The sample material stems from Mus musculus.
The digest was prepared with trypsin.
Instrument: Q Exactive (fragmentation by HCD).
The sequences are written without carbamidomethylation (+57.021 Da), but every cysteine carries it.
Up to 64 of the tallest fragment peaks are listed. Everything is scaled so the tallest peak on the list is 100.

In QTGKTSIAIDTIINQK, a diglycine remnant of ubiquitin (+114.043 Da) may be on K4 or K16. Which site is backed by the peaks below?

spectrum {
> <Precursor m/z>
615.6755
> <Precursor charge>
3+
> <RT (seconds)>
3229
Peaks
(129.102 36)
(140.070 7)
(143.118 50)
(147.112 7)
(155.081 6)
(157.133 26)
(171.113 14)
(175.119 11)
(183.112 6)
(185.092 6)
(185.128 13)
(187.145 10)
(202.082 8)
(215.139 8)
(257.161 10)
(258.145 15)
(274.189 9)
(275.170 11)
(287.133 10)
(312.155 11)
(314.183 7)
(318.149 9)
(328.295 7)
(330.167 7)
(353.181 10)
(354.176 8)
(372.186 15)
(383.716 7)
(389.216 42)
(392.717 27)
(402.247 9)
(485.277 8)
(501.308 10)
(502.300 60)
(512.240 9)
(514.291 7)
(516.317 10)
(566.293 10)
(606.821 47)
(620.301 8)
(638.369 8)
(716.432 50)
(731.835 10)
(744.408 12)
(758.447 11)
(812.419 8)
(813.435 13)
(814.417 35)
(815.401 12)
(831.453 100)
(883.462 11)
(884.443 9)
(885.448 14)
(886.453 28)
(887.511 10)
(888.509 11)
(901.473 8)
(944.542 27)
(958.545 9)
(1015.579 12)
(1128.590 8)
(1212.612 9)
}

The ions y4 at 502.300, y6 at 716.432 and y7 at 831.453 fit K4 and not K16. Answer: K4 (QTGK[+114.0429]TSIAIDTIINQK).

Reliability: 0.99
Assigned peaks: 147.112 [y1], 275.170 [y2], 389.216 [y3], 502.300 [y4], 716.432 [y6], 831.453 [y7], 944.542 [y8], 1015.579 [y9], 287.133 [b3], 901.473 [b8], 129.102 [y1-H2O], 257.161 [y2-H2O], 258.145 [y2-NH3], 372.186 [y3-NH3], 485.277 [y4-NH3], 813.435 [y7-H2O], 814.417 [y7-NH3], 512.240 [b4-NH3], 812.419 [b7-H2O], 883.462 [b8-H2O], 884.443 [b8-NH3], 1212.612 [b11-H2O], 606.821 [b11-H2O^2], 157.133 [internal-IA-CO], 185.128 [internal-IA], 187.145 [internal-TI-CO], 215.139 [internal-TI], 312.155 [internal-IDT-H2O], 330.167 [internal-IDT]